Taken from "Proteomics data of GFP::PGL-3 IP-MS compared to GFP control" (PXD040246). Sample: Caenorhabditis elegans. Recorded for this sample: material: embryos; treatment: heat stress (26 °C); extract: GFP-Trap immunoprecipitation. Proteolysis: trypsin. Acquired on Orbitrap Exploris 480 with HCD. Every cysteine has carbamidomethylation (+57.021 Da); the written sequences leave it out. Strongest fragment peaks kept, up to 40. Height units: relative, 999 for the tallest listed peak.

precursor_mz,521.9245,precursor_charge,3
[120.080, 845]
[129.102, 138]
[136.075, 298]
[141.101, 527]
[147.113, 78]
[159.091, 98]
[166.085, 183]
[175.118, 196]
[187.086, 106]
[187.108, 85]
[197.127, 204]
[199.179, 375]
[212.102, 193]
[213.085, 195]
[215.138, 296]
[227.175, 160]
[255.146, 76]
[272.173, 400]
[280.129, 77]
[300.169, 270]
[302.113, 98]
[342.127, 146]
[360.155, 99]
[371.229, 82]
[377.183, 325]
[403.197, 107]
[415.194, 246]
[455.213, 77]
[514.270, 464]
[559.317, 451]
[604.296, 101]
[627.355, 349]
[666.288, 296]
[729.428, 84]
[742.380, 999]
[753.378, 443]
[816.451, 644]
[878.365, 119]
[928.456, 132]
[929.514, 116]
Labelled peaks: 175.118 = y1; 753.378 = y6; 604.296 = y10(2+); 215.138 = a2
First choice: EINPDELPCIAHR
Match confidence: fairly high, 90%
Close rivals: none found
Modified residues: only the fixed ones
Theoretical neutral mass: 1562.7511 Da
Explained intensity: 10%
Protein match: Nuclear Hormone Receptor family (nhr-119, G4SCE4)
Residues: 204-216
Taxon: Caenorhabditis elegans
Neutral mass: 1562.752 Da